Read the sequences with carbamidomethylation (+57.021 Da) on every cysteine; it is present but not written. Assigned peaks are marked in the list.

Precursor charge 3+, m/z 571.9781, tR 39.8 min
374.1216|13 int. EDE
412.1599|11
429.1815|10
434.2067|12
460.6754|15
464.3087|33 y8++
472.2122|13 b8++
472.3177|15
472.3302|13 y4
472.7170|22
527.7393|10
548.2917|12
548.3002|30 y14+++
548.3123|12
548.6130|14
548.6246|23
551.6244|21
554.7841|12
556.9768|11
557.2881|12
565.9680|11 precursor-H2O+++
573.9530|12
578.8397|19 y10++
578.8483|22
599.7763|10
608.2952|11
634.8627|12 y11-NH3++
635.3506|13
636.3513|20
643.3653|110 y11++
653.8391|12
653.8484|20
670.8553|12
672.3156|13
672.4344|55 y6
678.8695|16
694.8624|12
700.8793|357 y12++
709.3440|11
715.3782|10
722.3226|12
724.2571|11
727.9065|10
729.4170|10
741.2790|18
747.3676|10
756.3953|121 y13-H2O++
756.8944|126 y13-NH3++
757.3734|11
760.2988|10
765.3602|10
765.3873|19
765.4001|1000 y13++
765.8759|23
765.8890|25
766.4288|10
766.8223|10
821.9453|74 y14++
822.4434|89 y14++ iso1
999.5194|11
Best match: ALEDENDRVVTIAIR, firm, 99%
PTMs: none; Explained intensity: 77%; Cleavages seen: 9 of 14; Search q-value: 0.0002; Protein: HEAT repeat domain-containing protein (NEF87_004405, A0ABY6HX82); Location: 223-237; Taxon: Candidatus Lokiarchaeum; Order not fixed by the main ion series: N6-D7, V10-T11, I12-R15

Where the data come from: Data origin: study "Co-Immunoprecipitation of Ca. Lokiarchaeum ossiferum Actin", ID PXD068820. The analysed material came from Candidatus Lokiarchaeum ossiferum. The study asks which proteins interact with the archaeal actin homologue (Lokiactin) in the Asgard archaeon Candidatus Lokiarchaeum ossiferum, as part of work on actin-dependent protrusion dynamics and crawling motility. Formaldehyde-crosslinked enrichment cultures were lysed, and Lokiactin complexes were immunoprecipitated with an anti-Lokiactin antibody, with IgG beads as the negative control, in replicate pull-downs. Experimental condition: material: formaldehyde-crosslinked cell lysate; treatment: anti-Lokiactin antibody pull-down; extract: immunoprecipitation, on-bead digest. Proteins were subjected to digestion with trypsin. The instrument used was timsTOF HT.